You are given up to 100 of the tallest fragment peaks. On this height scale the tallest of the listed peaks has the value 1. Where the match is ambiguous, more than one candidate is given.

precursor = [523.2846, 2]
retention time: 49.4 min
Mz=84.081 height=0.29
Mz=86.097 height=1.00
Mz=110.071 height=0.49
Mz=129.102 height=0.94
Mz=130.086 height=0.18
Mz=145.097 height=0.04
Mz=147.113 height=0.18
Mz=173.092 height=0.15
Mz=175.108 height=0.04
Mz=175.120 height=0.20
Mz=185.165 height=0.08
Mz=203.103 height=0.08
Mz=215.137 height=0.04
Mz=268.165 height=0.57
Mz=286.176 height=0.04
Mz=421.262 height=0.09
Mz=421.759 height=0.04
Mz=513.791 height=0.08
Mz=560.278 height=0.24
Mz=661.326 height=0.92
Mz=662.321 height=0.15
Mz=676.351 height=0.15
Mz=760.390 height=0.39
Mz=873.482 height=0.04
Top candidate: ATLVTAQGER
Reliability: 0.50
Not ruled out: ATIVTAQGER, 0.50
Leucine and isoleucine cannot be told apart here.
Observed mass: 1044.555 Da
Annotated peaks (first sequence):
86.097	immonium L/I
145.097	a2+
173.092	b2+
175.120	y1+
215.137	int(TL)
268.165	b3-H2O+
286.176	b3+
560.278	y5+
661.326	y6+
760.390	y7+
873.482	y8+

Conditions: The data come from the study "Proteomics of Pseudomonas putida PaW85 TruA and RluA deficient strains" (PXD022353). organism=Pseudomonas putida KT2440. Recorded for this sample: strain: PaW85 (KT2440 isogenic); material: whole cells; genotype: truA deletion; medium: M9 glucose + casamino acids; time: mid-log phase. The proteins underwent trypsin digestion. Instrument: LTQ Orbitrap XL.